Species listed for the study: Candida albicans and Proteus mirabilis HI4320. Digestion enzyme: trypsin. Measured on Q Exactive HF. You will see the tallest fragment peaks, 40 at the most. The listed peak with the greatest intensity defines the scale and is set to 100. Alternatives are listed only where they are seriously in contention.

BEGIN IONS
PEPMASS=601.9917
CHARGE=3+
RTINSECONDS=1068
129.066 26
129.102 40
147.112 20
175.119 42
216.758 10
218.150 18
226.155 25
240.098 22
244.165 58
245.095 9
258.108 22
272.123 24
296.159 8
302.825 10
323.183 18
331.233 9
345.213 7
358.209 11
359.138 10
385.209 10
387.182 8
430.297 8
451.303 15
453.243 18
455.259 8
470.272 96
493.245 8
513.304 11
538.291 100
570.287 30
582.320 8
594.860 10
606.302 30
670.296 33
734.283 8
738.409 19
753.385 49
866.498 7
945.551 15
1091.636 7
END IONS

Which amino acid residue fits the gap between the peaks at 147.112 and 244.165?
The two peaks differ by 97.053; this matches proline (P), residue mass 97.053.

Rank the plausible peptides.
GAEQETPPKKPQPATPK
Assignment confidence: firm, 99%
Alternative assignments: -

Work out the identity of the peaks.
129.066 b2, 129.102 y1-18, 147.112 y1, 226.155 y2-18, 240.098 b3-18, 244.165 y2, 258.108 b3, 296.159 internal TPP, 345.213 y3, 451.303 internal PPKK, 513.304 y5, 594.860 y11^2, 738.409 y7, 866.498 y8, 1091.636 y10

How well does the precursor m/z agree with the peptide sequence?
Theory gives m/z 601.9915; the error is then +0.3 ppm.

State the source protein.
DNA polymerase III subunit gamma/tau (dnaX, B4EU77, Proteus mirabilis), residues 433 to 449.

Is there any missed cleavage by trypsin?
1, on the C-terminal side of K9.

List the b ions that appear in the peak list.
b2 and b3.